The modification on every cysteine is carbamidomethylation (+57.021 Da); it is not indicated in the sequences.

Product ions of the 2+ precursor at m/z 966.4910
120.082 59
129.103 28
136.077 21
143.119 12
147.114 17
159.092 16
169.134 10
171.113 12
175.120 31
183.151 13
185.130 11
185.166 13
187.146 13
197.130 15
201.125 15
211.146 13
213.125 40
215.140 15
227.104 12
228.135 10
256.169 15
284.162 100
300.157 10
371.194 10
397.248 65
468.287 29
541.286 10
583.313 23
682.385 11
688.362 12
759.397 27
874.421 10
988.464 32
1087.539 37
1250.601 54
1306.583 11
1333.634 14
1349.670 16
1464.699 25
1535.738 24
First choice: (+27.99)-LAALADVYVNDAFGTAHR 0.90
Formula: C86H130N24O27 | Calculated mass: 1930.9537 Da | Precursor mass error: +7.1 ppm | Backbone bonds with an ion: 13 of 17 | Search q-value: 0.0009
Fragment ions: 175.120: y1 | 541.286: y5 | 688.362: y6 | 759.397: y7 | 874.421: y8 | 988.464: y9 | 1087.539: y10 | 1250.601: y11 | 1349.670: y12 | 1464.699: y13 | 1535.738: y14 | 213.125: b2 | 284.162: b3 | 397.248: b4 | 468.287: b5 | 583.313: b6 | 682.385: b7 | 185.130: a2 | 256.169: a3 | 300.157: internal LAD | 371.194: internal ALAD | 120.082: imm. F | 136.077: imm. Y

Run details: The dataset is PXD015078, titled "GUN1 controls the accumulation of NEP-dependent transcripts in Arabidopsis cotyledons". The sample was taken from Arabidopsis thaliana. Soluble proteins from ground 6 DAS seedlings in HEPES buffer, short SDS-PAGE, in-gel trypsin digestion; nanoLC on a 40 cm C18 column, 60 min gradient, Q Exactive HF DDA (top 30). Conditions of this sample: strain: Col-0; genotype: wild type; material: seedlings (cotyledons); treatment: lincomycin; time: 6 days after sowing; extract: soluble protein fraction. The peptides result from digestion with trypsin.